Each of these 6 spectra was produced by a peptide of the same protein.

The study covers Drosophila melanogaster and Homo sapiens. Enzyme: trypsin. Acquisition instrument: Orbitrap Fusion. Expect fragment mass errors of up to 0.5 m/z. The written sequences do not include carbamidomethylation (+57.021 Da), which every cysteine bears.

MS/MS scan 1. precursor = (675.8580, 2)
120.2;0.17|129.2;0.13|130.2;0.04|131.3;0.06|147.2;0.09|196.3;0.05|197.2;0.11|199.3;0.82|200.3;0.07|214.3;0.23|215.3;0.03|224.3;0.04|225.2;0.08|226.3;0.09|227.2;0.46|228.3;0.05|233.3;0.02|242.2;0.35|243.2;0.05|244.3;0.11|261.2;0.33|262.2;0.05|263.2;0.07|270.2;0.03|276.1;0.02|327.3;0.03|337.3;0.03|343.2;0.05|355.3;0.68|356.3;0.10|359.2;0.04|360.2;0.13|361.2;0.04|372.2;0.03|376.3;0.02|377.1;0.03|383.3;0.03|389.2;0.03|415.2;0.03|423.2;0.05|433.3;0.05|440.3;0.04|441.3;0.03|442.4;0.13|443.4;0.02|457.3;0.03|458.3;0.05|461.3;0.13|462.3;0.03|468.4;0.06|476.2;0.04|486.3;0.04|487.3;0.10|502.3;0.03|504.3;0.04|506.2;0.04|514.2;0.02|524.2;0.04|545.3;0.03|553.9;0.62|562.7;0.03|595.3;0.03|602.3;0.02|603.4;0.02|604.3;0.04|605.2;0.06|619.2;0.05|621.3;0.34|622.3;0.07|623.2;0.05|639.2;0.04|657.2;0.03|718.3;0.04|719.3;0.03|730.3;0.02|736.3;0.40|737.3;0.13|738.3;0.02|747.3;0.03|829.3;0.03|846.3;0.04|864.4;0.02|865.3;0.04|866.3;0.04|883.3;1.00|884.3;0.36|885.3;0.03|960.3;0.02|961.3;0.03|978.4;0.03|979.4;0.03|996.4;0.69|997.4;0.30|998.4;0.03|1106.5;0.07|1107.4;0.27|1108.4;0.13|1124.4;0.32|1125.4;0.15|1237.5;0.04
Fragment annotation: imm F 120.2 | y1-H2O 129.2 | y1 147.2 | a2 199.3 | b2 227.2 | y2 261.2 | a3 327.3 | y3-NH3 343.2 | b3 355.3 | b3 iso1 356.3 | y3 360.2 | y3 iso1 361.2 | a4 440.3 | y7^2+ 442.4 | y4 461.3 | y4 iso1 462.3 | b4 468.4 | y9-H2O^2+ 553.9 | y5-NH3 604.3 | y5 621.3 | y5 iso1 622.3 | y6-H2O 718.3 | y6 736.3 | y6 iso1 737.3 | y7-H2O 865.3 | y7 883.3 | y7 iso1 884.3 | y8 996.4 | y8 iso1 997.4 | y9-H2O 1106.5 | y9 1124.4 | y9 iso1 1125.4
Leading candidate: ILQIFDCTVNK
ID confidence: very strong, 99%

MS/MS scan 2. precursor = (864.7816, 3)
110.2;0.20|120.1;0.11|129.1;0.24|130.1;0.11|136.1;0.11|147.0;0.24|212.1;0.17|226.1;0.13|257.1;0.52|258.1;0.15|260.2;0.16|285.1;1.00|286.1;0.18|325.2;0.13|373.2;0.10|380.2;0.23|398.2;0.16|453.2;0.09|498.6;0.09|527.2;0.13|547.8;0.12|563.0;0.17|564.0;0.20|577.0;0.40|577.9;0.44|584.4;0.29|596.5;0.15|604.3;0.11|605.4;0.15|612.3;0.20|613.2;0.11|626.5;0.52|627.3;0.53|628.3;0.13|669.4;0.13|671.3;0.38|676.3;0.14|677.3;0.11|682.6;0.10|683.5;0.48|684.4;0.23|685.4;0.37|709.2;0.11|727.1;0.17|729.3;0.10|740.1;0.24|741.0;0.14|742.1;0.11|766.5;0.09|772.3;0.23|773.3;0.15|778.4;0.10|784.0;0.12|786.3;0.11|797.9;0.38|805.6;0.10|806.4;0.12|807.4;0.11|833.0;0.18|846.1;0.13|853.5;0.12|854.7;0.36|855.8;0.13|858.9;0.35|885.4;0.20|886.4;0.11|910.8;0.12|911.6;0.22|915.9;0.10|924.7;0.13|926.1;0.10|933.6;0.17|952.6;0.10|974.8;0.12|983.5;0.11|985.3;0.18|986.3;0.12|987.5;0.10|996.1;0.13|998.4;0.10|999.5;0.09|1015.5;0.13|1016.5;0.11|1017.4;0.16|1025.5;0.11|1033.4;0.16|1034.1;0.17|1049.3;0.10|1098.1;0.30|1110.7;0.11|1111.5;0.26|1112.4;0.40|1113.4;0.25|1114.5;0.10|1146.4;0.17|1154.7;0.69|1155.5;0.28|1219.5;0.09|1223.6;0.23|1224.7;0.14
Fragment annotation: imm F 120.1 | y1 147.0 | a2 257.1 | y2 260.2 | b2 285.1 | y3 373.2 | b3 398.2 | b4 527.2 | y5 584.4 | b11^2+ 605.4 | y11^2+ 612.3 | y6 671.3 | y12-H2O^2+ or y19-H2O^3+ 683.5 | b12^2+ 685.4 | y7 772.3 | b14^2+ 797.9 | y15^2+ 833.0 | b15^2+ 854.7 | prec-H2O^3+ 858.9 | y8 885.4 | y8 iso1 886.4 | b16^2+ 910.8 | y17^2+ 933.6 | y18^2+ 983.5 | y9 998.4 | y19^2+ 1033.4 | y20^2+ 1098.1 | b20^2+ 1110.7 | y21^2+ 1154.7 | y11 or b22^2+ 1223.6
Leading candidate: HFIETVSNGHSCPQLLTSPNLIK
ID confidence: very strong, 99%

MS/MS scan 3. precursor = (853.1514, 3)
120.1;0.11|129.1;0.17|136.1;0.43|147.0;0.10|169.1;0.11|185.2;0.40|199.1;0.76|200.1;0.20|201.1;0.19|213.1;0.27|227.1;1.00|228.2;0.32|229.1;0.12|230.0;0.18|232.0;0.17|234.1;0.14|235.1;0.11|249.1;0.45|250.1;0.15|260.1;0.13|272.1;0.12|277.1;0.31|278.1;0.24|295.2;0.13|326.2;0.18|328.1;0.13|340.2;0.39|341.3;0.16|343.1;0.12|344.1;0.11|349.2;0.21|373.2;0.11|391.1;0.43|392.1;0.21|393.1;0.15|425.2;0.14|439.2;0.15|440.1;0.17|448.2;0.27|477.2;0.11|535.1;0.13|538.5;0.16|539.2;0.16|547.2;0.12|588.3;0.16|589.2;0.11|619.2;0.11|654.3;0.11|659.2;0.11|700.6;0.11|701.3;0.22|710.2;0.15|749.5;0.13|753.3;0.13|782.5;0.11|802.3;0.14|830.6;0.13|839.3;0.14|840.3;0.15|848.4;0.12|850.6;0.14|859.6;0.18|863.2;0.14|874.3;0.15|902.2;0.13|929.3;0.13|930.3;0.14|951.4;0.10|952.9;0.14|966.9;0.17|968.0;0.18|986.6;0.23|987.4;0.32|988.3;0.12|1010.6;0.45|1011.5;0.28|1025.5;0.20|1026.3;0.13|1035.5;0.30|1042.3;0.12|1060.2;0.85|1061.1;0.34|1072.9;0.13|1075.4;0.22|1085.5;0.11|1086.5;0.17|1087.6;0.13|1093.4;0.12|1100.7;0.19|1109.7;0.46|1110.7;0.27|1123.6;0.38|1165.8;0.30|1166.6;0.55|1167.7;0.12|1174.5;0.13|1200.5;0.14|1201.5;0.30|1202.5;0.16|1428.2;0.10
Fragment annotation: y1-H2O 129.1 | imm Y 136.1 | y1 147.0 | a2 199.1 | b2 227.1 | y2 260.1 | b3 340.2 | y3 373.2 | b4 439.2 | b5 538.5 | y5 588.3 | y6 or y18-H2O^3+ 701.3 | y7 802.3 | b8 840.3 | y14^2+ 859.6 | b16^2+ 929.3 | y16^2+ 966.9 | y17^2+ 1010.6 | y18^2+ 1060.2 | y9 or b19^2+ 1093.4 | y19^2+ 1109.7 | y20^2+ 1166.6
Leading candidate: LLLVVSSQHPNIYYQTISQLLK
ID confidence: very strong, 99%

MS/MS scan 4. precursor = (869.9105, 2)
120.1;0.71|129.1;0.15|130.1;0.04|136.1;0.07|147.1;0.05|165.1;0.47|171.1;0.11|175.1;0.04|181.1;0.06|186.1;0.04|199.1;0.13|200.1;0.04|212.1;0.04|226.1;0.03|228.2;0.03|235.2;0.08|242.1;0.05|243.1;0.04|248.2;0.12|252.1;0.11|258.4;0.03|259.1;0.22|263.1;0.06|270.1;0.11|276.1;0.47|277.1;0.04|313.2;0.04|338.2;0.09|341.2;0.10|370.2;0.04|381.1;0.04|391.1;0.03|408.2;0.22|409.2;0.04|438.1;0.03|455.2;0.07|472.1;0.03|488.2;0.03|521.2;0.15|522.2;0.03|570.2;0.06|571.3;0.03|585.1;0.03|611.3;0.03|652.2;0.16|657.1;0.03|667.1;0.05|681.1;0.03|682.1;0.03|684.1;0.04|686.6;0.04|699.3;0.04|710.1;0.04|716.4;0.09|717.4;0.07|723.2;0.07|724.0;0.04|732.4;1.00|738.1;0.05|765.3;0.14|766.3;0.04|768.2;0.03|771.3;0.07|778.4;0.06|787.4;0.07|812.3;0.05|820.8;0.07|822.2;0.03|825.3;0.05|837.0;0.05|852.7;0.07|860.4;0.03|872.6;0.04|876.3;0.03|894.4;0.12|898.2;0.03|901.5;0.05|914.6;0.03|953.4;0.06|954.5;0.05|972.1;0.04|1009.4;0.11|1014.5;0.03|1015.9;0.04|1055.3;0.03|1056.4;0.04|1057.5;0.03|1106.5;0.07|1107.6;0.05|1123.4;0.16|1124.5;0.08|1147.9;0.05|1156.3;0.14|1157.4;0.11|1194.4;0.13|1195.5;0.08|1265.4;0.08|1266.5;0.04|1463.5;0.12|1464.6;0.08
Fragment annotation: y1-H2O 129.1 | y1 147.1 | y2 248.2 | b2-NH3 259.1 | b2 276.1 | y3-NH3 391.1 | y3 408.2 | y3 iso1 409.2 | y4 521.2 | y4 iso1 522.2 | y5 652.2 | y13^2+ 732.4 | y6 765.3 | y6 iso1 766.3 | y7-H2O 876.3 | y7 894.4 | y8 1009.4 | y9 1123.4 | y9 iso1 1124.5 | y10 1194.4 | y10 iso1 1195.5 | y11 1265.4 | y11 iso1 1266.5 | y13 1463.5 | y13 iso1 1464.6
Leading candidate: FQPTAANDELMLCTK
ID confidence: very strong, 99%

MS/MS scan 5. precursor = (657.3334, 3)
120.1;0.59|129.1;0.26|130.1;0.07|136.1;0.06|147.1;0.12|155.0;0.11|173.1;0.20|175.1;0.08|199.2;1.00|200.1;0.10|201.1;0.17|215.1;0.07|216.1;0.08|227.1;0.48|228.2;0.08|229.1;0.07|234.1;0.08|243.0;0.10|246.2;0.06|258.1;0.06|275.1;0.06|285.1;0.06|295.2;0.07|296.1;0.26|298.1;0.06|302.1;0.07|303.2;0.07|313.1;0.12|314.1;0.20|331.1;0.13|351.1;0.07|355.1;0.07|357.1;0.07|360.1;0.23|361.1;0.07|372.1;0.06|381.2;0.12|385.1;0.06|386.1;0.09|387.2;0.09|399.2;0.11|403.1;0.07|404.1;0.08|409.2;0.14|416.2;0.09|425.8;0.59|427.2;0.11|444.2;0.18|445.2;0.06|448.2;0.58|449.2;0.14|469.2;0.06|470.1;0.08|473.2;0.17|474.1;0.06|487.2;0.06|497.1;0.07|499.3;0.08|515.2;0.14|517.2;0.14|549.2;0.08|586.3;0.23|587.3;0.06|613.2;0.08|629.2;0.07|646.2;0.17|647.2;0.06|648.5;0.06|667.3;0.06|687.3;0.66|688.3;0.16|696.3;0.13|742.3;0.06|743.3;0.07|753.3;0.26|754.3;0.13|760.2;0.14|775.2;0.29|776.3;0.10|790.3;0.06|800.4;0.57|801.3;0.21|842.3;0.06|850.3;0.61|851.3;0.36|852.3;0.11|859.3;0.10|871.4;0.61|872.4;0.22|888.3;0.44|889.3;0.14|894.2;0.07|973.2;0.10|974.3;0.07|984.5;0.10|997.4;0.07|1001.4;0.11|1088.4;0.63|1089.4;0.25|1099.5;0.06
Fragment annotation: imm F 120.1 | y1-H2O 129.1 | y1 147.1 | a2 199.2 | b2 227.1 | a4 313.1 | y3 351.1 | y8^2+ 425.8 | y4 448.2 | y4 iso1 449.2 | b5 469.2 | b10^2+ 487.2 | y9^2+ 499.3 | y5 549.2 | b7 613.2 | y6 696.3 | y7 753.3 | y7 iso1 754.3 | b8 760.2 | y8 850.3 | y8 iso1 851.3 | b9 859.3 | b10 973.2 | b10 iso1 974.3 | y9 997.4
Leading candidate: LLGGQSGM[+15.9949]VNFPGFTPGFK
ID confidence: very strong, 99%

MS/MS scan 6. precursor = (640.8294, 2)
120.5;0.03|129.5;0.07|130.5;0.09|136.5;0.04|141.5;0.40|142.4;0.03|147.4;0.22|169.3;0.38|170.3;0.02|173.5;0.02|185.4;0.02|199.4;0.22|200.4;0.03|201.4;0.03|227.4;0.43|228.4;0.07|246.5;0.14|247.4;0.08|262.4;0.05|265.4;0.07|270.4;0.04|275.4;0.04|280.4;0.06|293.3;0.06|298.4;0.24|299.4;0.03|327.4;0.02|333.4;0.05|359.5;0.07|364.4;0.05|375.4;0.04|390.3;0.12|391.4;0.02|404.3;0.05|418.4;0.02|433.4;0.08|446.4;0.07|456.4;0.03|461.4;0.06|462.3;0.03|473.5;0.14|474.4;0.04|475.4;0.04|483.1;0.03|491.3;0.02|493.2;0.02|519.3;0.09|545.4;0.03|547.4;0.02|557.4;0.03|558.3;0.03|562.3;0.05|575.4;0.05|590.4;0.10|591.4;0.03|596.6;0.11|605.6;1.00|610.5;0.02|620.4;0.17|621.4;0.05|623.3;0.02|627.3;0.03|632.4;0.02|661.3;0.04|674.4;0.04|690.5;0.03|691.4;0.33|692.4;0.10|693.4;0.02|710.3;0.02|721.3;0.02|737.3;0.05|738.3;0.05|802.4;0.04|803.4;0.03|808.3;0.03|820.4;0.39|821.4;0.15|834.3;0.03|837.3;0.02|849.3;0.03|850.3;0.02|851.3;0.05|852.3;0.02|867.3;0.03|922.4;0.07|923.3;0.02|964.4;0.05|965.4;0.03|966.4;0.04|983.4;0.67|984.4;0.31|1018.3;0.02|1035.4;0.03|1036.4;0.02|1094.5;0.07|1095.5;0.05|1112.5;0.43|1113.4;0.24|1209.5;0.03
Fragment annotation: a2 141.5 | y1 147.4 | b2 169.3 | y2 246.5 | a3 270.4 | b3-H2O 280.4 | b3 298.4 | y3 359.5 | a4 433.4 | y4-NH3 456.4 | b4 461.4 | y4 473.5 | y4 iso1 474.4 | b5 590.4 | b5 iso1 591.4 | y10-H2O^2+ 596.6 | y10^2+ 605.6 | y5 620.4 | y5 iso1 621.4 | b6 661.3 | y6 691.4 | y6 iso1 692.4 | b7 808.3 | y7 820.4 | y7 iso1 821.4 | b8 922.4 | b8 iso1 923.3 | y8 983.4 | y8 iso1 984.4 | y9 1112.5 | y9 iso1 1113.4
Leading candidate: APEYEAFNLVK
ID confidence: very strong, 99%

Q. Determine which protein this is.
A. Integrator complex subunit 5 (omd, Q9VFS6, Drosophila melanogaster).

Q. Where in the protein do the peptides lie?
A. HFIETVSNGHSCPQLLTSPNLIK (12-34), APEYEAFNLVK (94-104), LLLVVSSQHPNIYYQTISQLLK (405-426), LLGGQSGMVNFPGFTPGFK (442-460), ILQIFDCTVNK (525-535), FQPTAANDELMLCTK (857-871).

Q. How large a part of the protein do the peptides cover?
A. The peptides cover 101 of the 994 residues, i.e. 10%.